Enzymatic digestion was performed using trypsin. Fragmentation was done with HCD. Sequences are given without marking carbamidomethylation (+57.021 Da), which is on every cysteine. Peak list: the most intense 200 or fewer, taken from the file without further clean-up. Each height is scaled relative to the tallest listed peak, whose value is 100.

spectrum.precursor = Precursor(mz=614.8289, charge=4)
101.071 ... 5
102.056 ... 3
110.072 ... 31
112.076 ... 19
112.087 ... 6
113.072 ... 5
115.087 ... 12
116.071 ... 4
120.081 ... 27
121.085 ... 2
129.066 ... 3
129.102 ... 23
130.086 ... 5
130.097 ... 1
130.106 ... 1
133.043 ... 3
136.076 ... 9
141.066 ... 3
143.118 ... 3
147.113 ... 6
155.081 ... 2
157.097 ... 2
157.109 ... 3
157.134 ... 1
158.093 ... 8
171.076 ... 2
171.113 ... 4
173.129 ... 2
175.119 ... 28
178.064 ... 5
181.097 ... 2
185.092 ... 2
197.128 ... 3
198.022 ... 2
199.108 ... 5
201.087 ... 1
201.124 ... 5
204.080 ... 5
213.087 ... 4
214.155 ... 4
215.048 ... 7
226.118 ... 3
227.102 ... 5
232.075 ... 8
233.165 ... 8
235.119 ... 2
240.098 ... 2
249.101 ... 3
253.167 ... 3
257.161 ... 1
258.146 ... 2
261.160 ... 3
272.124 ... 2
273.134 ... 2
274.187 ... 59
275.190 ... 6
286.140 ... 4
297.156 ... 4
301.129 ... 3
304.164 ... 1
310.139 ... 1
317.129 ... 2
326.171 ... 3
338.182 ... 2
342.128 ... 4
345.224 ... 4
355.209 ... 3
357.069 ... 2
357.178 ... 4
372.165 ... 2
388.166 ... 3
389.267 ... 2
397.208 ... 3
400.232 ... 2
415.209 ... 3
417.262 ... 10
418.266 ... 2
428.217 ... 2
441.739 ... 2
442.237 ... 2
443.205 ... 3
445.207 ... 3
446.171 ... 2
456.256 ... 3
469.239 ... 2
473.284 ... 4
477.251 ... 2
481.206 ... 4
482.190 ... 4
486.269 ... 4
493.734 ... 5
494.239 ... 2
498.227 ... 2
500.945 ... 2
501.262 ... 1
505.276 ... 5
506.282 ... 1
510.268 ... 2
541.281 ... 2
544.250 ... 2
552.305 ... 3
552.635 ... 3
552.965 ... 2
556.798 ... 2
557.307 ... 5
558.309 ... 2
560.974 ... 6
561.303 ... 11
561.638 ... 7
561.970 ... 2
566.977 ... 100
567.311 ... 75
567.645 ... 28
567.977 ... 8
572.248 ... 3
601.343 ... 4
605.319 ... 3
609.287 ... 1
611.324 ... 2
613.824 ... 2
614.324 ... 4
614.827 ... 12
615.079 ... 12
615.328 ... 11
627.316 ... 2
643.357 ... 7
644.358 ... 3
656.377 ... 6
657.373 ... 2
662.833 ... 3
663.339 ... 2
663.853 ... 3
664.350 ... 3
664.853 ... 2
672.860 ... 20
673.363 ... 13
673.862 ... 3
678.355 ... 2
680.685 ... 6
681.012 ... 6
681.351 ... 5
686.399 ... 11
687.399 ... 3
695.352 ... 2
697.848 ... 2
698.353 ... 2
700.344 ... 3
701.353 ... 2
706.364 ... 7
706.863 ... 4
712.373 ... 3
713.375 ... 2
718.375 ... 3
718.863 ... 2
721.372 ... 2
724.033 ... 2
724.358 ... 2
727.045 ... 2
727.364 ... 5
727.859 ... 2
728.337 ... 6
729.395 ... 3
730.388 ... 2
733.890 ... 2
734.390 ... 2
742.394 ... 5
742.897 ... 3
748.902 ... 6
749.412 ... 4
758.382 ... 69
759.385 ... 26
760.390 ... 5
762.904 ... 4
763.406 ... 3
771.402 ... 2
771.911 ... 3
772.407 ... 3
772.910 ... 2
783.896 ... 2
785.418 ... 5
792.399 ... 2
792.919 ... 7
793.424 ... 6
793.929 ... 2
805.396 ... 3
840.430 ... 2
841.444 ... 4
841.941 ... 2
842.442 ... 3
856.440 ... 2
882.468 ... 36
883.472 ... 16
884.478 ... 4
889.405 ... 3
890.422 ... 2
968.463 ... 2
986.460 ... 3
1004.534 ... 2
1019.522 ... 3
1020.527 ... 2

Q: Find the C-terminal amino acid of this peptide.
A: R, that is, arginine.

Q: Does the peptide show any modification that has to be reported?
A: No, none.

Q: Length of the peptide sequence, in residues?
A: 20 amino acid residues.

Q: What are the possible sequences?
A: FLRPEDPTRPSRFQQQQGLR
Est. probability: 0.99

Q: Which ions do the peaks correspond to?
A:
y1: 175.12
y3: 345.22
y4: 473.28
y5: 601.34
y6: 729.40
y8: 1004.53
y11++: 672.86
y12+++: 500.95
y14+++: 566.98
y17+++: 680.69
b2: 261.16
b3: 417.26
b5: 643.36
b6: 758.38
b9++: 556.80
b10++: 605.32
y1-H2O: 157.11
y1-NH3: 158.09
y4-NH3: 456.26
y6-NH3: 712.37
y7-NH3: 840.43
y11-H2O++: 663.85
y11-NH3++: 664.35
y12-NH3++: 742.39
y13-NH3++: 792.92
y14-NH3++: 841.44
b3-NH3: 400.23
b12-NH3++: 718.38
a2: 233.17
a3: 389.27
a6: 730.39
precursor++++: 614.83
int GL-CO: 143.12
int PS-CO: 157.10
int GL: 171.11
int PT-H2O: 181.10
int PS: 185.09
int PT: 199.11
int DP: 213.09
int PE: 227.10
int PED: 342.13
int PTR: 355.21
immonium Q: 101.07
immonium E: 102.06
immonium R-NH3: 112.09
immonium F: 120.08
immonium F isotope: 121.09
b3 isotope: 418.27
y14+++ isotope: 567.31
y14+++ 2nd isotope: 567.65
y14+++ 3rd isotope: 567.98
precursor++++ isotope: 615.08
precursor++++ 2nd isotope: 615.33
b5 isotope: 644.36
y11-NH3++ isotope: 664.85
y11++ isotope: 673.36
y11++ 2nd isotope: 673.86
y6-NH3 isotope: 713.38
y12-NH3++ isotope: 742.90
b6 isotope: 759.39
b6 2nd isotope: 760.39
y13-NH3++ isotope: 793.42
y13-NH3++ 2nd isotope: 793.93
y14-NH3++ isotope: 841.94
y14-NH3++ 2nd isotope: 842.44

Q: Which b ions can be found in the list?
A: b2, b3, b5, b6, b9 and b10.

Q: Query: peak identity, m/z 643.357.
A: Identity of m/z 643.357: b5 - the first 5 residues (FLRPE), charge 1+.